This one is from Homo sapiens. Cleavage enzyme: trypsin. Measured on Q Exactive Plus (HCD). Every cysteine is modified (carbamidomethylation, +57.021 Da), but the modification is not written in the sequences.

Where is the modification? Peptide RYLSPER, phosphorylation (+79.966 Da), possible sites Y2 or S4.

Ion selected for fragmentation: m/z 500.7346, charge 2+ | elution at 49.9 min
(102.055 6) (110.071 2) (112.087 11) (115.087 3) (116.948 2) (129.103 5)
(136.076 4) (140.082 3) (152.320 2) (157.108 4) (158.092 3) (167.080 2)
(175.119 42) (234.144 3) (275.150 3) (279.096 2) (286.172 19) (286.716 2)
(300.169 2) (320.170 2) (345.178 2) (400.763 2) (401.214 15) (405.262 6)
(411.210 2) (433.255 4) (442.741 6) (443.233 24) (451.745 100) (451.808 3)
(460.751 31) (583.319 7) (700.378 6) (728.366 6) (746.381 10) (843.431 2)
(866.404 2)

RYLS[Phospho]PER, modified at S4. S4, not Y2, is consistent with b2 at 320.170 and b3 at 433.255.

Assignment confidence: confident, 99%
Assigned peaks: 102.055 is imm(E), 112.087 is imm(R-NH3), 136.076 is imm(Y), 157.108 is y1-H2O, 158.092 is y1-NH3, 175.119 is y1, 300.169 is b5-H3PO4++, 320.170 is b2, 401.214 is y3, 405.262 is a3, 433.255 is b3, 451.745 is prec-H3PO4++, 583.319 is y5-H3PO4, 728.366 is b6-H3PO4, 746.381 is y6-H3PO4